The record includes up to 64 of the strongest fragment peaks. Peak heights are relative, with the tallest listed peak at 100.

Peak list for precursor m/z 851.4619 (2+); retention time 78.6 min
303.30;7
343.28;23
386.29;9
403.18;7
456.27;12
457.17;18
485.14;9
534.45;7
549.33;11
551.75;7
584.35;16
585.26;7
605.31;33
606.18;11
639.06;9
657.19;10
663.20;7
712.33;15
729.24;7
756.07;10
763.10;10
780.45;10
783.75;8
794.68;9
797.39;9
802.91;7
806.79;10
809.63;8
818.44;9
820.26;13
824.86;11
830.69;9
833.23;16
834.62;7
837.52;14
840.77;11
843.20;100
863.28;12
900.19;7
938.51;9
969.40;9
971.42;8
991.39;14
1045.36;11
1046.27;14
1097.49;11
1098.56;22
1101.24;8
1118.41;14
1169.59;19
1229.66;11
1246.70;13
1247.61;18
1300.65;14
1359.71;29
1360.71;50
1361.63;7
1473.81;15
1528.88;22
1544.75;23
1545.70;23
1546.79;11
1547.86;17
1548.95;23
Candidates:
* (tmt)-ILQQQQEAMVER (confidence 99%)
Precursor mass error: +0.6 ppm
Share of listed intensity explained: 25%
Bonds covered: 8 of 11
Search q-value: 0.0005
Taxon: Paratrimastix pyriformis
Observed mass: 1700.909 Da
Residues the ladder does not order: Q6-E7, V10-R12
Marked peaks:
- b1, 343.28
- y3-NH3, 386.29
- y3, 403.18
- b2, 456.27
- y4, 534.45
- b3, 584.35
- b3 isotope, 585.26
- y5, 605.31
- y5 isotope, 606.18
- b4, 712.33
- b5, 840.77
- b7, 1097.49
- y9, 1118.41
- y10-NH3, 1229.66
- y10, 1246.70
- y11, 1359.71

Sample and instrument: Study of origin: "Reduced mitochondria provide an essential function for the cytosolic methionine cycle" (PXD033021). Sample source (organism): Paratrimastix pyriformis. The peptides result from digestion with trypsin. Recorded with CID fragmentation (instrument: Orbitrap Fusion). Expect fragment mass errors of up to 0.5 m/z.